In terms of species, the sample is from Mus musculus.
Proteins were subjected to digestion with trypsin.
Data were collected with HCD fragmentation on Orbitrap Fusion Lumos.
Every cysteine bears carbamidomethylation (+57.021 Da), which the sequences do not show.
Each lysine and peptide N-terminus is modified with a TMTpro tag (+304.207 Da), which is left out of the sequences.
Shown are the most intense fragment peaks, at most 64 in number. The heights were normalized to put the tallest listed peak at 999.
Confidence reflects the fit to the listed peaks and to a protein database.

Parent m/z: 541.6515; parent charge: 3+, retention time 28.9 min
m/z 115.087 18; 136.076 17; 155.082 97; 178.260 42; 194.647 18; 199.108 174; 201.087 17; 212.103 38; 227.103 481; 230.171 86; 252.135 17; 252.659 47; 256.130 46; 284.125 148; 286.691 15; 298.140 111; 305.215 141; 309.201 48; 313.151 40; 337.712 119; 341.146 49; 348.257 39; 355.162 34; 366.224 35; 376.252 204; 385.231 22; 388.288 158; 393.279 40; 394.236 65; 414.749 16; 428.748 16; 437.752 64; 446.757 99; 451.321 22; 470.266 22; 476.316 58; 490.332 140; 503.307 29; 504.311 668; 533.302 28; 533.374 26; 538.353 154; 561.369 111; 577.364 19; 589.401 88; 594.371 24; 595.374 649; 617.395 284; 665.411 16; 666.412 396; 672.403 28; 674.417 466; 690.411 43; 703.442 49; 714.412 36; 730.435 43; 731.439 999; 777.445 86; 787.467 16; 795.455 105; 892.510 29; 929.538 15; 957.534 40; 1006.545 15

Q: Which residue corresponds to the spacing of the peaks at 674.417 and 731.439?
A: Observed difference: 57.022. Matching residue: glycine (G). Residue mass: 57.021.

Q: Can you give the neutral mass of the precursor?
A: Neutral mass = 3 × (m/z − 1.00728) = 1621.933 Da.

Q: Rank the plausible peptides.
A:
- AQIGGPEAGKS	99%

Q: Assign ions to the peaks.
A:
m/z 155.082: internal-GP
m/z 199.108: internal-PE-CO
m/z 201.087: internal-EA
m/z 212.103: internal-GGP
m/z 227.103: internal-PE
m/z 284.125: internal-GPE
m/z 298.140: internal-PEA
m/z 305.215: intact tag
m/z 341.146: internal-GGPE
m/z 348.257: a1
m/z 355.162: internal-GPEA
m/z 376.252: b1
m/z 437.752: y6-H2O++
m/z 446.757: y6++
m/z 476.316: a2
m/z 490.332: internal-GK
m/z 504.311: b2
m/z 538.353: y2
m/z 561.369: internal-AGK
m/z 577.364: y3-H2O
m/z 589.401: a3
m/z 595.374: y3
m/z 617.395: b3
m/z 666.412: y4
m/z 674.417: b4
m/z 690.411: internal-EAGK
m/z 703.442: a5
m/z 714.412: b5-NH3
m/z 731.439: b5
m/z 777.445: y5-H2O
m/z 787.467: internal-PEAGK
m/z 795.455: y5
m/z 892.510: y6
m/z 929.538: a7
m/z 957.534: b7
m/z 1006.545: y8

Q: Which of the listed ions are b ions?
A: b1, b2, b3, b4, b5 and b7.

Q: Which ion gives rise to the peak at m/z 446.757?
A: m/z 446.757 is identified as y6++, representing the last 6 residues (PEAGKS), charge 2+.

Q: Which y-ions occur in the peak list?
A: y2, y3, y4, y5, y6 and y8.

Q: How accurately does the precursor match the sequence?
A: The mass error is +2.6 ppm, as the calculated m/z is 541.6501.